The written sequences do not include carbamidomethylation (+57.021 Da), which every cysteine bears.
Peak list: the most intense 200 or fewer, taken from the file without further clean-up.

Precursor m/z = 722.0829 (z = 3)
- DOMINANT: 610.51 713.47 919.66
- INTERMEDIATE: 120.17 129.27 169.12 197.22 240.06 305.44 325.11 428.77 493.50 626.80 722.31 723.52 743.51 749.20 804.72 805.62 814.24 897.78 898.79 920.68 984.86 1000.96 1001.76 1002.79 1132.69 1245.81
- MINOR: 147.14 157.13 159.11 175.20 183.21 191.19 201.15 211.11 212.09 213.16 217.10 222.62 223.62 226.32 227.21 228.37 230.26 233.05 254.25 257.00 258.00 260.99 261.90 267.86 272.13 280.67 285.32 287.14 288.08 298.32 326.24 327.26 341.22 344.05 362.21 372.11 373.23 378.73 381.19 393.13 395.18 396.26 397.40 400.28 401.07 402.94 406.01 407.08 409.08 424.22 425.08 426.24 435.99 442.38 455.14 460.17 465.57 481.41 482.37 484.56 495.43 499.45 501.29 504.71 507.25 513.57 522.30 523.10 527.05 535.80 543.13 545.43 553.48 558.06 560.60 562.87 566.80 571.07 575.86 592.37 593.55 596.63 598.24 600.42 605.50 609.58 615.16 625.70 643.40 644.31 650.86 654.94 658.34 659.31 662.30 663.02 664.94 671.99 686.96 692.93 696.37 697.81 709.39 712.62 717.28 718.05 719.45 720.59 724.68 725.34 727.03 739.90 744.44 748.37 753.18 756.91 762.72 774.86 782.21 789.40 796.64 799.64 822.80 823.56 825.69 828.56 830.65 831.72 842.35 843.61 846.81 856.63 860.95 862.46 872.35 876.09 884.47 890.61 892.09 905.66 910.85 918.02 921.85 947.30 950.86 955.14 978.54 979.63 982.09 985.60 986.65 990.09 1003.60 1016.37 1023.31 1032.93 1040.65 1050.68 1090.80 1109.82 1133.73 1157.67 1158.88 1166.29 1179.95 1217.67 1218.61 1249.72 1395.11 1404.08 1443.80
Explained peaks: 175.20 y1 +R, 610.51 y6, 919.66 y9 +PVI, 442.38 b4, 644.31 b6 +TT, 743.51 b7 +V, 856.63 b8 +I, 428.77 b8++, 985.60 b9 +E, 493.50 b9++, 1132.69 b10 +F, 566.80 b10++, 1245.81 b11 +L, 671.99 b12++ +P, 558.06 b10-H2O++, 712.62 b13-H2O++, 129.27 a1, 120.17 imm. F, 744.44 b7 isotope, 920.68 y9 isotope, 1133.73 b10 isotope
Top candidate: RMPGTTVIEFLPVIPPGLAR
Assignment confidence: very strong, 99%
Runners-up: none close
Molecular formula: C100H166N26O25S
Error: +1.4 ppm
Explained intensity: 25%
Measured neutral mass: 2163.227 Da
Residues whose order the peaks leave open: R1-G4, V13-I14, P15-A19

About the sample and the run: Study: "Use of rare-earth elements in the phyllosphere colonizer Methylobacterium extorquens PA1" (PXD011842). This sample is of Methylorubrum extorquens PA1 origin. The sample: strain: PA1; material: bacterial cells. The protease here was trypsin. Spectra from Orbitrap Fusion, fragmentation method HCD. Fragments were measured at unit resolution, so match them within 0.5 m/z.